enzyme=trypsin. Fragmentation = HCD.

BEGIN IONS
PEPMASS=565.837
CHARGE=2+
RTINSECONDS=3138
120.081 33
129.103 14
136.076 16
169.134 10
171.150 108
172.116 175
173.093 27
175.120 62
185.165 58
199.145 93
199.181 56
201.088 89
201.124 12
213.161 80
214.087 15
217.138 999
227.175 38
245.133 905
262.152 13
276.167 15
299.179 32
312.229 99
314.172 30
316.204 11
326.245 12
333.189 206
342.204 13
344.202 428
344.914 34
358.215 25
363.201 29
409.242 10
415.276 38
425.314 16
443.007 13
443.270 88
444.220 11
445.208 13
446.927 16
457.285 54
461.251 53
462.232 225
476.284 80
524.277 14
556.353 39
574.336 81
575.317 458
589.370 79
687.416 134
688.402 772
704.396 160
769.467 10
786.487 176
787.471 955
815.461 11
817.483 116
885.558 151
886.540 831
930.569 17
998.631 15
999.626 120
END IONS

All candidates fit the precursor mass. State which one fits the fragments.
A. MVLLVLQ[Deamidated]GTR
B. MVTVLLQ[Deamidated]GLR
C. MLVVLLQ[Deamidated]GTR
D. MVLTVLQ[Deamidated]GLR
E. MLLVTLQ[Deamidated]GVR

Which one? C, MLVVLLQ[Deamidated]GTR. Matched ions (b and y): 10 for A, 2 for B, 13 for C, 4 for D and 6 for E.

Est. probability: 99%
Peaks accounted for: a2+ 217.138, y7+ 787.471, b2+ 245.133, y8+ 886.540, y6+ 688.402, y5+ 575.317, b3+ 344.202, y4+ 462.232, y3+ 333.189, y9+ 999.626, internal-VV-CO 171.150, internal-LVV 312.229, internal-VV 199.145, b4+ 443.270, internal-LV 213.161, y1+ 175.120, internal-LV-CO 185.165, internal-LL-CO 199.181, b5+ 556.353, a4+ 415.276, internal-LL 227.175, internal-LVVL 425.314, y2+ 276.167, y4-NH3+ 445.208, internal-VLL 326.245, y4-H2O+ 444.220, a3+ 316.204, y7-H2O+ 769.467